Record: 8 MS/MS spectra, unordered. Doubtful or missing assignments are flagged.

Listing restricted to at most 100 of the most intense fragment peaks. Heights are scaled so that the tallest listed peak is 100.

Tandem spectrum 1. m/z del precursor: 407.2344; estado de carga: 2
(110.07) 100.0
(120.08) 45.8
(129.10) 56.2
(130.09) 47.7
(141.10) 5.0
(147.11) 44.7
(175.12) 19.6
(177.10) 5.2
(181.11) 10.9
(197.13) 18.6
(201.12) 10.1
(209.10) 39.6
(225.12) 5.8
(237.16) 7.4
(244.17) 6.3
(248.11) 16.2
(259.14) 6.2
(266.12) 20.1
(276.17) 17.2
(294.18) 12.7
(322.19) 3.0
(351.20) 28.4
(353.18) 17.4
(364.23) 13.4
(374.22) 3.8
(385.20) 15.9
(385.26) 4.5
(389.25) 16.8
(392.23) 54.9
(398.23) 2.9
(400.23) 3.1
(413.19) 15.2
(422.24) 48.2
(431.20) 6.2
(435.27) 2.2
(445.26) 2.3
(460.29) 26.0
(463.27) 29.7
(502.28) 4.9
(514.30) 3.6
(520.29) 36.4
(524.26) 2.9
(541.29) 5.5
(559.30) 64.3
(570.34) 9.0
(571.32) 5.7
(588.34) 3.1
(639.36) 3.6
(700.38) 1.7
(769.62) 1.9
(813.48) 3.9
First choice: (fo)-LLHAGFK
Assignment confidence: likely, 80%
Other contenders: another sequence or form (unlikely, 20%)
Identified fragments:
mz,ion
110.07,Imm-H
120.08,Imm-F
129.10,y1-H2O
130.09,y1-NH3
147.11,y1
181.11,internal HA-CO
209.10,internal HA
237.16,b2-H2O
266.12,internal HAG
294.18,y2
322.19,internal LHA
351.20,y3
364.23,a3
374.22,b3-H2O
392.23,b3
398.23,parent-H2O(2+)
413.19,internal HAGF
422.24,y4
435.27,a4
445.26,b4-H2O
463.27,b4
502.28,b5-H2O
520.29,b5
559.30,y5

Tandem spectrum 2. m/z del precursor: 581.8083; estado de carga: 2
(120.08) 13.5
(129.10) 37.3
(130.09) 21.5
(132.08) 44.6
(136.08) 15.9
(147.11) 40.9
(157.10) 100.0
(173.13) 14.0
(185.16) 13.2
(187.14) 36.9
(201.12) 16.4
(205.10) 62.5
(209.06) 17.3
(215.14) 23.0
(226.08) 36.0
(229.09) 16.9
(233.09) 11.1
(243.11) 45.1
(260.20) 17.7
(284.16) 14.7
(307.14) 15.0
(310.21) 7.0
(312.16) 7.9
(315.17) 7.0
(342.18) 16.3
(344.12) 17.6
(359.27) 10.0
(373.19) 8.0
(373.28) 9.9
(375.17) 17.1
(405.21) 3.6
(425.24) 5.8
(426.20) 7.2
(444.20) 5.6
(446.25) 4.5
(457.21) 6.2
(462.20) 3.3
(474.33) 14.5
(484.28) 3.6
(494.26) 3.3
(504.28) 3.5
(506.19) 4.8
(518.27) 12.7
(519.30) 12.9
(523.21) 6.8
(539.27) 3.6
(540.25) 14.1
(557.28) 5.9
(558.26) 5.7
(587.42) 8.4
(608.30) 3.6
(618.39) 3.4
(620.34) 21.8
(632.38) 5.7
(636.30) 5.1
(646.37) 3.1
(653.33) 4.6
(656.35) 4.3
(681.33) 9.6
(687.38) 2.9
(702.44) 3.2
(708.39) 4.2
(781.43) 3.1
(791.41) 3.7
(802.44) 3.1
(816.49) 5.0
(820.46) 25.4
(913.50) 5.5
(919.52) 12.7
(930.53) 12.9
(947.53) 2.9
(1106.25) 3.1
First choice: TMNNDLTLLK
Assignment confidence: confident, 99%
Identified fragments:
mz,ion
129.10,y1-H2O
130.09,y1-NH3
147.11,y1
205.10,a2
233.09,b2
260.20,y2
344.12,internal NND
373.28,y3
457.21,internal NNDL
474.33,y4
587.42,y5
702.44,y6
816.49,y7
913.50,y8-NH3
930.53,y8

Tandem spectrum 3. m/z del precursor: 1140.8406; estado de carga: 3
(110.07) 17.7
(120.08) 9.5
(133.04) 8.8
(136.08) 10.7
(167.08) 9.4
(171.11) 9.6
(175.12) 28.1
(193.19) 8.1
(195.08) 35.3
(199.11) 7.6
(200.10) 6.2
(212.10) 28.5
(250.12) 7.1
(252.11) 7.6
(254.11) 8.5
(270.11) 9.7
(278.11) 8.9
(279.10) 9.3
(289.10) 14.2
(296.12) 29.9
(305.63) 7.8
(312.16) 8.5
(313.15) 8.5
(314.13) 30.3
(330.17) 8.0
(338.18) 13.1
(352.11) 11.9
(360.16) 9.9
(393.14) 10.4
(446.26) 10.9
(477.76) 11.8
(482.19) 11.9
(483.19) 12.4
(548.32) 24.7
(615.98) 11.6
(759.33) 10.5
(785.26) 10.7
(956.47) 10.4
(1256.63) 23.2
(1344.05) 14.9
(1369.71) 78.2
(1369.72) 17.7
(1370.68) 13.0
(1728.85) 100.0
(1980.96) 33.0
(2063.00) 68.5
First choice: NPTDAC(cam)QLNYDM(ox)HNPFDIC(cam)AASYRPIYR selected as M+2
Assignment confidence: probable, 85%
Other contenders: another sequence or form (unlikely, 15%)
Identified fragments:
mz,ion
110.07,Imm-H
120.08,Imm-F
133.04,Imm-C(cam)
136.08,Imm-Y
171.11,internal PT-CO
175.12,y1
195.08,b2-NH3
199.11,internal PT
212.10,b2
250.12,internal NY-CO
252.11,internal HN
278.11,internal NY
279.10,internal YD
289.10,internal C(cam)Q
296.12,b3-NH3
313.15,b3
314.13,internal PTD
338.18,y2
360.16,internal PFD
393.14,internal NYD
477.76,y7(2+)
482.19,b5-NH3
548.32,y4
1256.63,y10
1369.71,y11
1728.85,y14
2063.00,y17-CH4SO

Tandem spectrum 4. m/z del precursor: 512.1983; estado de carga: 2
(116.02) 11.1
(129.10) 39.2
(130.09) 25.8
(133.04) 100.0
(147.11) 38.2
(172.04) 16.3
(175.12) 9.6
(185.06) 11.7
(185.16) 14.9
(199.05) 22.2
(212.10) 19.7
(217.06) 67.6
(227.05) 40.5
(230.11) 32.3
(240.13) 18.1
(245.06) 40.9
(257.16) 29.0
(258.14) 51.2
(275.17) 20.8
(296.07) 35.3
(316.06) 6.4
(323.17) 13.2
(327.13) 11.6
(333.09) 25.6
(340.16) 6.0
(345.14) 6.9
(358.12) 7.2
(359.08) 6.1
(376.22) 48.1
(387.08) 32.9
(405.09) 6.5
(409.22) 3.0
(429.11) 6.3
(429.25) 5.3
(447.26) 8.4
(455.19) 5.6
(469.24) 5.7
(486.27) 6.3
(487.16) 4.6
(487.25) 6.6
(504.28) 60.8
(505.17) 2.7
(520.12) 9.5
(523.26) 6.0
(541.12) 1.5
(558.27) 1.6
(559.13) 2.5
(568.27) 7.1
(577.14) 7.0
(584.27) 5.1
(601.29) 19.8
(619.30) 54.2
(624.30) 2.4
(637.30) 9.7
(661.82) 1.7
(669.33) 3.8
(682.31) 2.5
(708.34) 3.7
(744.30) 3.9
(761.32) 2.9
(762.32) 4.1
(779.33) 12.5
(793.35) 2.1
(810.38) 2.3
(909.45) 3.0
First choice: C(pyrocam)TC(cam)DGATQK
Assignment confidence: likely, 75%
Other contenders: another sequence or form (unlikely, 25%)
Identified fragments:
mz,ion
116.02,a1
129.10,y1-H2O
130.09,y1-NH3
133.04,Imm-C(cam)
147.11,y1
212.10,internal TQ-H2O
217.06,a2
227.05,b2-H2O
230.11,internal TQ
245.06,b2
257.16,y2-H2O
258.14,y2-NH3
275.17,y2
333.09,internal C(cam)DG
345.14,internal DGAT
376.22,y3
387.08,b3-H2O
405.09,b3
429.25,y4-H2O
447.26,y4
486.27,y5-H2O
487.25,y5-NH3
504.28,y5
520.12,b4
559.13,b5-H2O
577.14,b5
601.29,y6-H2O
619.30,y6
761.32,y7-H2O
762.32,y7-NH3
779.33,y7

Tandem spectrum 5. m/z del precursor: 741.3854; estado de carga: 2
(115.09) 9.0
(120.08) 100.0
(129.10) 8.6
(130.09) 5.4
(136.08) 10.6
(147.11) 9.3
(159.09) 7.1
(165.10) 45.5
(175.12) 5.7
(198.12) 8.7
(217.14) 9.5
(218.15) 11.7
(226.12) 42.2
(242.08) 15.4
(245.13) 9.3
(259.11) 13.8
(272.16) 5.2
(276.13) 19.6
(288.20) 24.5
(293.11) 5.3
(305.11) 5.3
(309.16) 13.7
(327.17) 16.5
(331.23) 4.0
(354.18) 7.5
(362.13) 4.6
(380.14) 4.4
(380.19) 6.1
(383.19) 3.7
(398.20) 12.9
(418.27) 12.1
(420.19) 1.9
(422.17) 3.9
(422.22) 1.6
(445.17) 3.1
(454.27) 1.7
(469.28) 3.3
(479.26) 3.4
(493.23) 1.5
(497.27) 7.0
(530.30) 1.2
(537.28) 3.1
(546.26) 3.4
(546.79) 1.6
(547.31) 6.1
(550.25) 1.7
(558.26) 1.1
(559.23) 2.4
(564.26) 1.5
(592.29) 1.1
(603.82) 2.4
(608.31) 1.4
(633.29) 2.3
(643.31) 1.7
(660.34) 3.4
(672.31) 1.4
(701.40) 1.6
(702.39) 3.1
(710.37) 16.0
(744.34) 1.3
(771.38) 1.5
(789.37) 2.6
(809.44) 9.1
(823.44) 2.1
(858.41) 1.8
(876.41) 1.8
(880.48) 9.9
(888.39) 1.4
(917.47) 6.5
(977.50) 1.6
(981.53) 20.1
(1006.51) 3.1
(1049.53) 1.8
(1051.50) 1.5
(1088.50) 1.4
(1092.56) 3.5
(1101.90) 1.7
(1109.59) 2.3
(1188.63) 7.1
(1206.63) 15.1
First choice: FQPQTAVYESLAK
Assignment confidence: confident, 99%
Identified fragments:
mz,ion
120.08,Imm-F
129.10,y1-H2O
130.09,y1-NH3
136.08,Imm-Y
147.11,y1
198.12,internal QP-CO
218.15,y2
226.12,internal QP
259.11,b2-NH3
272.16,internal TAV
276.13,b2
293.11,internal YE
309.16,internal PQT-H2O
327.17,internal PQT
331.23,y3
354.18,internal QPQ
362.13,internal YES-H2O
380.14,internal YES
398.20,internal PQTA
418.27,y4
493.23,internal YESL
497.27,internal PQTAV
547.31,y5
603.82,y11(2+)
660.34,internal PQTAVY
710.37,y6
809.44,y7
880.48,y8
981.53,y9
1092.56,y10-NH3
1109.59,y10
1188.63,y11-H2O
1206.63,y11

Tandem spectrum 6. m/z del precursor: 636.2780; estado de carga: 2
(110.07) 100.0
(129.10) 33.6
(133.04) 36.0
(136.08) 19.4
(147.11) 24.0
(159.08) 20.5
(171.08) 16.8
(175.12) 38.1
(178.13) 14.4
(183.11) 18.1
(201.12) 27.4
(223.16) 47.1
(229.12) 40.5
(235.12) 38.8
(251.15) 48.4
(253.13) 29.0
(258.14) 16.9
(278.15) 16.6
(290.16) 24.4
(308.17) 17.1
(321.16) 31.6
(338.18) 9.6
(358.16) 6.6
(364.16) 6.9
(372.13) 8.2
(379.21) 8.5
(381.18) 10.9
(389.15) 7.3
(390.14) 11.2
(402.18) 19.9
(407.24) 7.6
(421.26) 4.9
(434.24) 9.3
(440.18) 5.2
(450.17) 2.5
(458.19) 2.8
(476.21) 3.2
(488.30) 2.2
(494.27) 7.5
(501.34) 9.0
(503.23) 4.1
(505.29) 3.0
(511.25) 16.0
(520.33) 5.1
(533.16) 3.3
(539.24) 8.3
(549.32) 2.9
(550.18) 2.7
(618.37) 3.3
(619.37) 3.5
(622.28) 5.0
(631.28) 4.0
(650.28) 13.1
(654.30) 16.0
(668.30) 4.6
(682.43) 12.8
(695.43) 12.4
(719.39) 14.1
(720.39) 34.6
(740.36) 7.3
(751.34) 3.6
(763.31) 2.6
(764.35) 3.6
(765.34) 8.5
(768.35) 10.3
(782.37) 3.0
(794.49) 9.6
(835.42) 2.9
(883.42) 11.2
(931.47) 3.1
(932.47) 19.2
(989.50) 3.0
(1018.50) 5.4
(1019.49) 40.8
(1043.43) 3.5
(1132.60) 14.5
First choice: LDC(cam)TQC(cam)LQHP
Assignment confidence: confident, 99%
Identified fragments:
mz,ion
110.07,Imm-H
133.04,Imm-C(cam)
201.12,a2
229.12,b2
235.12,y2-H2O
253.13,y2
364.16,y3-NH3
372.13,internal C(cam)TQ-H2O
379.21,internal LQH
381.18,y3
389.15,b3
390.14,internal C(cam)TQ
402.18,internal QC(cam)L
494.27,y4
503.23,internal TQC(cam)L
539.24,internal C(cam)LQH
550.18,internal C(cam)TQC(cam)
654.30,y5
765.34,y6-NH3
782.37,y6
883.42,y7
1043.43,y8

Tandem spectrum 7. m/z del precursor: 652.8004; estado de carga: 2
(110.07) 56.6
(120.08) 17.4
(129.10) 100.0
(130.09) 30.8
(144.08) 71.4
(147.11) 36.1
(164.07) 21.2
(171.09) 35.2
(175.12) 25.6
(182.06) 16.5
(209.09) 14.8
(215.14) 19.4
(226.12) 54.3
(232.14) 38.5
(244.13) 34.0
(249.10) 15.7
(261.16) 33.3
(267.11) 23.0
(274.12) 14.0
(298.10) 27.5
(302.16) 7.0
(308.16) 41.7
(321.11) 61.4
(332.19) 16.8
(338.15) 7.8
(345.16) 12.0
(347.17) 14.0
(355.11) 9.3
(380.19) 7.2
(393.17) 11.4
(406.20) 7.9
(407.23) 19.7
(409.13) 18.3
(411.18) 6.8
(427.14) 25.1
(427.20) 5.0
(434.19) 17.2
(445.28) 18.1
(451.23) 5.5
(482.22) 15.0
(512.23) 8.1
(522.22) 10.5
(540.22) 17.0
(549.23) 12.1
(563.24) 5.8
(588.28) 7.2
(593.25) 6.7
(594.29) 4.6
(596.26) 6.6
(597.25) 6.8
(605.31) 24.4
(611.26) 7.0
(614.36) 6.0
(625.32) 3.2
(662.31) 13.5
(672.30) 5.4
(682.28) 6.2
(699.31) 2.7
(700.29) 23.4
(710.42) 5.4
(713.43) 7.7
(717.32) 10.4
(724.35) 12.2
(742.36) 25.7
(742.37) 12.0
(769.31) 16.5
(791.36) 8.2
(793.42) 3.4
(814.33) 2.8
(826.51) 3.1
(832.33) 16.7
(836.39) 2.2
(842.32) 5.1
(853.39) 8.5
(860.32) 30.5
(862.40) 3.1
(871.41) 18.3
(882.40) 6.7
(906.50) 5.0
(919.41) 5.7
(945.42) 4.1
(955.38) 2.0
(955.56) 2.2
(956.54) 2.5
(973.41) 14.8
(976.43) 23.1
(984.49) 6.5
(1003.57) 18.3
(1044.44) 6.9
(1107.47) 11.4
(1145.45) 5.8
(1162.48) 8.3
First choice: (fo)-YEIEHC(cam)LANK
Assignment confidence: probable, 90%
Identified fragments:
mz,ion
110.07,Imm-H
129.10,y1-H2O
130.09,y1-NH3
147.11,y1
164.07,a1
244.13,y2-NH3
261.16,y2
321.11,b2
332.19,y3
345.16,internal C(cam)LA
380.19,internal IEH
406.20,a3
409.13,internal EHC(cam)-H2O
411.18,internal HC(cam)L
427.14,internal EHC(cam)
427.20,y7-H2O(2+)
434.19,b3
445.28,y4
482.22,internal HC(cam)LA
540.22,internal IEHC(cam)
563.24,b4
588.28,y5-NH3
605.31,y5
672.30,a5
682.28,b5-H2O
700.29,b5
742.37,y6
832.33,a6
842.32,b6-H2O
853.39,y7-H2O
860.32,b6
871.41,y7
945.42,a7
973.41,b7
984.49,y8
1044.44,b8

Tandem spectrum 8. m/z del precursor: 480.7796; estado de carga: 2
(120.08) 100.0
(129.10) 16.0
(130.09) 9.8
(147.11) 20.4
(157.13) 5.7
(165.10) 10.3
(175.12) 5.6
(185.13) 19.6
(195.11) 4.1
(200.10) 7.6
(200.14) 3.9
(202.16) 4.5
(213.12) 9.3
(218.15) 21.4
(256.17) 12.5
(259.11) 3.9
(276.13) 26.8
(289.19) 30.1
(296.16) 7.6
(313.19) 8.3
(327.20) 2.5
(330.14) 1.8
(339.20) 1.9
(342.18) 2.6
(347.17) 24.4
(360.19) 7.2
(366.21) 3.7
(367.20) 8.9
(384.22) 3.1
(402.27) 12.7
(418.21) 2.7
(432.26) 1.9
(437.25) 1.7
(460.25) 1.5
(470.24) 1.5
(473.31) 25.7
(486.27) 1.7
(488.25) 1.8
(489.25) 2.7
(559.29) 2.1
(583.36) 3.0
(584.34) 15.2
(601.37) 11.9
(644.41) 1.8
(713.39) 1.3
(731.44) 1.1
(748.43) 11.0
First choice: (fo)-AIFQAIAAK
Assignment confidence: probable, 85%
Other contenders: another sequence or form (unlikely, 15%)
Identified fragments:
mz,ion
120.08,Imm-F
129.10,y1-H2O
130.09,y1-NH3
147.11,y1
185.13,a2
195.11,b2-H2O
200.10,internal QA
200.14,y2-H2O
213.12,b2
218.15,y2
256.17,internal AIA
276.13,internal FQ
289.19,y3
313.19,internal QAI
327.20,internal AIAA
342.18,b3-H2O
347.17,internal FQA
360.19,b3
366.21,y7-NH3(2+)
384.22,internal QAIA
402.27,y4
460.25,a4
470.24,b4-H2O
473.31,y5
488.25,b4
559.29,b5
584.34,y6-NH3
601.37,y6
748.43,y7

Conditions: Taxonomy: Mus musculus. The study asks whether the gut senses metabolic changes and passes them to other tissues through extracellular vesicles. Small intestine-derived extracellular vesicles from mice fed a low-fat diet (healthy) or a high-fat diet (diet-induced prediabetes) were compared by label-free proteomics, with three mice per diet. Recorded for this sample: material: small intestine-derived extracellular vesicles; treatment: high-fat diet; extract: ultracentrifugation and sucrose cushion EV pellet. The digesting enzyme was trypsin. Acquisition instrument: Q Exactive HF.